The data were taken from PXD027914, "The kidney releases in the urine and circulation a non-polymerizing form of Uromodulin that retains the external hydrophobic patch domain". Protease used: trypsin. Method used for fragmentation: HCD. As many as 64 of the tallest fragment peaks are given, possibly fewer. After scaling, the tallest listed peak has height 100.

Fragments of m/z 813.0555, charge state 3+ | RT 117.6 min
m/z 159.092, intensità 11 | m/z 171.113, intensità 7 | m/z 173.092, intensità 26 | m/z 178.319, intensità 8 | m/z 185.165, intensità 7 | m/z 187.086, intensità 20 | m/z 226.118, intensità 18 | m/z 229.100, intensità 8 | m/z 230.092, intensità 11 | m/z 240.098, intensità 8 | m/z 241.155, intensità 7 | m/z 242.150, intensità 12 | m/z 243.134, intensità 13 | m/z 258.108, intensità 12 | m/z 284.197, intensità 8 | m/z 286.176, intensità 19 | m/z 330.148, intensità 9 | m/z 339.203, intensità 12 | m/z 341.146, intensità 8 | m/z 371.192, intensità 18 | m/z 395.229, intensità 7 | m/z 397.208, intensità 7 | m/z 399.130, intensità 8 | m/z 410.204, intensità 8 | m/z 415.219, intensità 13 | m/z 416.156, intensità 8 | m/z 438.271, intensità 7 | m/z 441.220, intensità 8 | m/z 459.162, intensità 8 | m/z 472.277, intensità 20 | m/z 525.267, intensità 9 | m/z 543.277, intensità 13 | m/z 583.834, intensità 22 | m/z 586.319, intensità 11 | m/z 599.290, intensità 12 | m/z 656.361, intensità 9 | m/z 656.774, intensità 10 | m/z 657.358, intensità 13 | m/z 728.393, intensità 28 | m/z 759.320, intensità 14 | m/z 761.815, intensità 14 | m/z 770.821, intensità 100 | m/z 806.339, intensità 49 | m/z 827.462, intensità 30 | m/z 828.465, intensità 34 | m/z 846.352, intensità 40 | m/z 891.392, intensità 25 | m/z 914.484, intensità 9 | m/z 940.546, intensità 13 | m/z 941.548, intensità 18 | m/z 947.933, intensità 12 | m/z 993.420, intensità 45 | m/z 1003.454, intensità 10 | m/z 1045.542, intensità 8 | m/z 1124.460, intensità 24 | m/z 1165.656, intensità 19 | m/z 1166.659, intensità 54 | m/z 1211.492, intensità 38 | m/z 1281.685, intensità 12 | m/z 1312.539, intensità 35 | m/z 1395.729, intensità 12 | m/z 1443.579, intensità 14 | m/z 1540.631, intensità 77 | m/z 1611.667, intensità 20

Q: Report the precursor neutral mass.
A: 2436.145 Da, i.e. (m/z − 1.00728) × 3.

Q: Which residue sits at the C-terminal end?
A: Arginine, symbol R.

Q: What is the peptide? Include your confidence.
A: TAIEQLGIAPMTSMFSC(cam)GTHER
How sure: good, 90%

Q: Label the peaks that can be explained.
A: 770.821 is y13^2 | 1540.631 is y13 | 806.339 is y14^2 | 993.420 is y8 | 846.352 is y7 | 1211.492 is y10 | 1312.539 is y11 | 173.092 is b2 | 891.392 is y16^2 | 1124.460 is y9 | 1611.667 is y14 | 286.176 is b3 | 371.192 is internal IEQ | 759.320 is y6 | 761.815 is y13-18^2 | 1443.579 is y12 | 243.134 is internal IE | 415.219 is b4 | 543.277 is b5 | 947.933 is y17^2 | 339.203 is internal GIAP | 599.290 is y5 | 258.108 is internal EQ | 242.150 is internal QL | 656.774 is y11^2 | 1003.454 is y18-17^2 | 330.148 is internal PMT | 656.361 is b6 | 525.267 is b5-18 | 441.220 is y3 | 240.098 is internal EQ-18 | 284.197 is internal LGI | 229.100 is internal PM | 171.113 is internal LG | 397.208 is b4-18

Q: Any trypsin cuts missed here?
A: Missed sites: 0.